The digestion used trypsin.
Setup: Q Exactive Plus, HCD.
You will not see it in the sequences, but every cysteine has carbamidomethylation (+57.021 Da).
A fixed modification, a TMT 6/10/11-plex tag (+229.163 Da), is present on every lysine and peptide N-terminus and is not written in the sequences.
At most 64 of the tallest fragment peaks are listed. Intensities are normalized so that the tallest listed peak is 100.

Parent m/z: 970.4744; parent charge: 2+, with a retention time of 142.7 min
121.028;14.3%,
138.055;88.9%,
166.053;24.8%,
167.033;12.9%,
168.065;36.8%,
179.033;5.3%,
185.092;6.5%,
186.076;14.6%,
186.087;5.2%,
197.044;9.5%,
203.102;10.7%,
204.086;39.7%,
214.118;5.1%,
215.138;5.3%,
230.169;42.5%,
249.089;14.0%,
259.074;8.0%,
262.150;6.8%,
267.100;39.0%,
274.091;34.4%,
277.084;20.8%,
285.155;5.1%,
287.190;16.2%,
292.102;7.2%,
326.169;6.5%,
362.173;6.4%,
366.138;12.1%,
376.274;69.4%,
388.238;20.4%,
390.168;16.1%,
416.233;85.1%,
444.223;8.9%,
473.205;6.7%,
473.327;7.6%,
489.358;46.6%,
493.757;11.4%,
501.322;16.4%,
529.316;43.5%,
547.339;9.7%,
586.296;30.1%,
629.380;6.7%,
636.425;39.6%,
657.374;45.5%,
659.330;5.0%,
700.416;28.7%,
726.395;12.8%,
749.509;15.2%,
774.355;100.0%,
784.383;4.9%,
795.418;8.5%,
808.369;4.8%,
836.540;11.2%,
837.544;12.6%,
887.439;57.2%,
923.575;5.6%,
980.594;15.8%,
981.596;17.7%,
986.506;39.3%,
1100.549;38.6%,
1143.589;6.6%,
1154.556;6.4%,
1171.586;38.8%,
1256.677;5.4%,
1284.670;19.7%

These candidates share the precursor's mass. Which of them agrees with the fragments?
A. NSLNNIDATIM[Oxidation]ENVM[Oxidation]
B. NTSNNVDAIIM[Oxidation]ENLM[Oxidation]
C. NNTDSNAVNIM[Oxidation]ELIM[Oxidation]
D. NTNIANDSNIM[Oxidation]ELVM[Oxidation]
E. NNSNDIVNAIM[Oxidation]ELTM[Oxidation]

E, namely NNSNDIVNAIM[Oxidation]ELTM[Oxidation]. The counts of b and y ions that match are 1 for A, 1 for B, 1 for C, 1 for D and 9 for E.

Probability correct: 90%
Assigned peaks:
166.053	y1+
203.102	y2-CH4SO+
230.169	intact tag
249.089	y2-H2O+
267.100	y2+
285.155	int VNA
362.173	y3-H2O+
390.168	int IM[Oxidation]E
659.330	b4+
774.355	b5+
887.439	b6+
986.506	b7+
1100.549	b8+
1143.589	a9+
1154.556	b9-NH3+
1171.586	b9+
1256.677	a10+
1284.670	b10+